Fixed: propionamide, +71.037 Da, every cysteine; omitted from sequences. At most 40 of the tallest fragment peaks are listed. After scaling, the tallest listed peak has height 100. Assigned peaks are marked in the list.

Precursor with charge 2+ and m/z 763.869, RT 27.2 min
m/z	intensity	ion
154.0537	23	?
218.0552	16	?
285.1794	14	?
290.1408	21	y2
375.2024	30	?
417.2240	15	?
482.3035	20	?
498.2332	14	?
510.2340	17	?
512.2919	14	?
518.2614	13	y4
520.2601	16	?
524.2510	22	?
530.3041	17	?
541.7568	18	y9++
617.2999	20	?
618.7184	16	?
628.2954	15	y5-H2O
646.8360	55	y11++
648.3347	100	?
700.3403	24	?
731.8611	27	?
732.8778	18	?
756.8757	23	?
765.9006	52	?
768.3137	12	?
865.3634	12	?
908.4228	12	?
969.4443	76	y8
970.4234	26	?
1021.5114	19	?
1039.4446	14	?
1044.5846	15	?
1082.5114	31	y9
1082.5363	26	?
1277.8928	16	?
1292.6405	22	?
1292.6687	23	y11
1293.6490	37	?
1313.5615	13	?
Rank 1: SM[+15.9949]PLIGEHQVEDR (low)

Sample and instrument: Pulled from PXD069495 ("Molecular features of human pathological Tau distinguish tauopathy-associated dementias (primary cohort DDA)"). The specimen is from Homo sapiens. Experimental condition: material: cerebral cortex; clinical group: chronic traumatic encephalopathy; extract: sarkosyl-insoluble fraction. The digest was prepared with trypsin. The mass spectrometer was timsTOF Pro.